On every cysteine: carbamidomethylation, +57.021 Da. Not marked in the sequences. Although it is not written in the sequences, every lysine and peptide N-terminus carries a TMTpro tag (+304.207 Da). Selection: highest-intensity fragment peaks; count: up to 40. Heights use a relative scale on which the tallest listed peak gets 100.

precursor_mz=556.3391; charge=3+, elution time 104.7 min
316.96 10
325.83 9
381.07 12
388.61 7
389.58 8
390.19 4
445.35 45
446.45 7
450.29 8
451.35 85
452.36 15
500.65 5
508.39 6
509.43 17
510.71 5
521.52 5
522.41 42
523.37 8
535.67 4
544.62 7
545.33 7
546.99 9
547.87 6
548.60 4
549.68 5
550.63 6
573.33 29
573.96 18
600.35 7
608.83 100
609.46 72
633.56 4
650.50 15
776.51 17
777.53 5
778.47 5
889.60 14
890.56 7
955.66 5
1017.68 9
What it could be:
* LTQELQQAK | secure
Formula: C61[13C]14H129N15[15N]4O22 | Theoretical neutral mass: 1665.9911 Da | Mass error: +2.6 ppm | Explained intensity: 65% | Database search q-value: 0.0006 | Protein match: Centromere protein F (CENPF, P49454) | Protein positions: 421-429 | Neutral mass: 1665.995 Da
Peak identities: b_8++ 608.83 | y_1 451.35 | b_5++ 445.35 | y_2 522.41 | b_7++ 573.33 | b_6++ 509.43 | b_4 776.51 | y_1 isotope 452.36 | y_3 650.50 | b_5 889.60 | b_6 1017.68 | y_3++ 325.83 | y_2 isotope 523.37 | b_5 isotope 890.56 | y_4 778.47 | b_4 isotope 777.53

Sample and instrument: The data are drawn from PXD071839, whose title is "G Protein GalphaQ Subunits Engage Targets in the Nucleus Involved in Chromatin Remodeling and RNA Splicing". Taxon: Homo sapiens. Biotin labeling (500 µM, 1 h), streptavidin pulldown, on-bead trypsin digestion, TMT10plex labeling, high-pH reversed-phase fractionation into 8 fractions; nano-LC C18 on Orbitrap Fusion with multinotch SPS-MS3; Proteome Discoverer 2.4. Sample conditions: strain: HEK293A; material: cells; extract: streptavidin pulldown of biotinylated proteins; multiplexed conditions: Galphaq(Q209L)-TurboID, Galphaq(wild type)-TurboID, TurboID-CaaX control. The proteins had been digested by trypsin. Mass spectrometer Orbitrap Fusion, fragmentation CID. The fragment scans are low resolution (about ±0.5 m/z).